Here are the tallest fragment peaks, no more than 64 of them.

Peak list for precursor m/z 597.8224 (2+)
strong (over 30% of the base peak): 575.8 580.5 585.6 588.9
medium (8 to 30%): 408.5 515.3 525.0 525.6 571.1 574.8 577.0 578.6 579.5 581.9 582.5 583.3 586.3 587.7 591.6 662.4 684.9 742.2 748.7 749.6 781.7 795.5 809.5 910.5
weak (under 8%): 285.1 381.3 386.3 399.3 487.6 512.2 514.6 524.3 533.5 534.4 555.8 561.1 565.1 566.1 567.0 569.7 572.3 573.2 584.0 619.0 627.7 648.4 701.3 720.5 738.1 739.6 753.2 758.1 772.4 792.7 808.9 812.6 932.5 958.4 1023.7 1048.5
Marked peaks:
| m/z | ion |
|---|---|
| 575.8 | y5 |
| 662.4 | y6 |
| 809.5 | y7 |
| 910.5 | y8 |
| 1023.7 | y9 |
| 285.1 | b3 |
| 386.3 | b4 |
| 533.5 | b5 |
| 1048.5 | b10 |
| 515.3 | b5-H2O |
| 588.9 | p-H2O(2+) |
| 577.0 | y5 isotope |
Best candidate: GNLTFSDVLTK, 99%
Modified residues: none
Elemental formula: C53H87N13O18
Theoretical neutral mass: 1193.6292 Da
Explained intensity: 34%
Bond coverage: 6 of 10
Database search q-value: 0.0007

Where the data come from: Organisms in this study: Bathymodiolus thermophilus and Bathymodiolus azoricus. Digestion of the proteins employed trypsin. Fragment masses are of low resolution, good to about 0.5 m/z.